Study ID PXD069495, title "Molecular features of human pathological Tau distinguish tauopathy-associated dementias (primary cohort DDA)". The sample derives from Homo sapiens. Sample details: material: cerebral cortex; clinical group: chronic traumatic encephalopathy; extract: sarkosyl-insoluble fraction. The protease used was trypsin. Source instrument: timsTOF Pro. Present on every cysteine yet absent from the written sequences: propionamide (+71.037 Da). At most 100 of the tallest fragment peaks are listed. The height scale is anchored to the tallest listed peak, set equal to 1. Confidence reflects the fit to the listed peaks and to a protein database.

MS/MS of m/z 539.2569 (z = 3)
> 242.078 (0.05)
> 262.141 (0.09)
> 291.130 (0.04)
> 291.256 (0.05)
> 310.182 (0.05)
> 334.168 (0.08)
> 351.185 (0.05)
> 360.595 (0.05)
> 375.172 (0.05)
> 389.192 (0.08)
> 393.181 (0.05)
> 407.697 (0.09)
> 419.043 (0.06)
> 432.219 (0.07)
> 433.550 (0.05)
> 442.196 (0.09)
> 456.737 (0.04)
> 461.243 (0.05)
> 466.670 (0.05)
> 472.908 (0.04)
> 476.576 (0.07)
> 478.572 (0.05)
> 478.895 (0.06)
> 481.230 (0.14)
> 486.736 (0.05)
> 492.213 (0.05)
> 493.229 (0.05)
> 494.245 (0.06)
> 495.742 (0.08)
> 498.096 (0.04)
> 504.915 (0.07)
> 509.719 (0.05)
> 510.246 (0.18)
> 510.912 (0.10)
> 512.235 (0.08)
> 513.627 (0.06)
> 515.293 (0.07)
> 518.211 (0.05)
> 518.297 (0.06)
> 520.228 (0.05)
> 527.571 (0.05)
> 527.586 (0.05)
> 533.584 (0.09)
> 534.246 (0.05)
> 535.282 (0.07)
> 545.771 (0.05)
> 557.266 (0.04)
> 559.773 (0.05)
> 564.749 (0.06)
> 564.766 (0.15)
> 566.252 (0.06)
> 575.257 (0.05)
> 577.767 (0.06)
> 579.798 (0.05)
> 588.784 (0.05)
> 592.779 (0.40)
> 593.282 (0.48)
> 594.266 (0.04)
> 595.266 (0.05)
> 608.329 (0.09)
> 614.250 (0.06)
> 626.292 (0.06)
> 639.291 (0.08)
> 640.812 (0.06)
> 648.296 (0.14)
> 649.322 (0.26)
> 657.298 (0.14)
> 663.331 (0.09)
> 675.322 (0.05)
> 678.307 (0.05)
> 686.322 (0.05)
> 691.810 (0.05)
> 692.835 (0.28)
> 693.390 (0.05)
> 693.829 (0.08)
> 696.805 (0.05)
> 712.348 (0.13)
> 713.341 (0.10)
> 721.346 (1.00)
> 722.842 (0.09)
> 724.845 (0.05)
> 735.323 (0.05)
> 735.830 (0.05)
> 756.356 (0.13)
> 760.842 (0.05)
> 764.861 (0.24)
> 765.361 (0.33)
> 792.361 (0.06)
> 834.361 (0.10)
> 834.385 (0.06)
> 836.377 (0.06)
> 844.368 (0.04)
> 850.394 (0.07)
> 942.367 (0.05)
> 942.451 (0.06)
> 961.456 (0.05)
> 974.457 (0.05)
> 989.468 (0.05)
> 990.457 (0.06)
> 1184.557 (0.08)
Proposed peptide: SSGSLGHRPSQEMDK
Match confidence: confident, 99%
Next best: none in contention
Molecular formula: C64H106N22O25S | Calculated mass: 1614.7420 Da | From protein: Centrosomal protein of 170 kDa (CEP170, Q5SW79) | Neutral mass: 1614.749 Da
Assignments:
y2 262.141
y3 393.181
y7 834.361
y8 990.457
y8^2+ 495.742
y10 1184.557
y10^2+ 592.779
y11^2+ 649.322
y12^2+ 692.835
y13^2+ 721.346
y13^3+ 481.230
y14^2+ 764.861
y14^3+ 510.246
b7 626.292
b14^2+ 735.323
y3-H2O 375.172
y8-H2O^2+ 486.736
y11-NH3^2+ 640.812
y13-H2O^2+ 712.348
y14-NH3^2+ 756.356
b8-NH3 765.361
precursor-NH3^3+ 533.584
int. PSQE 442.196
y10^2+ iso1 593.282
b14^2+ iso1 735.830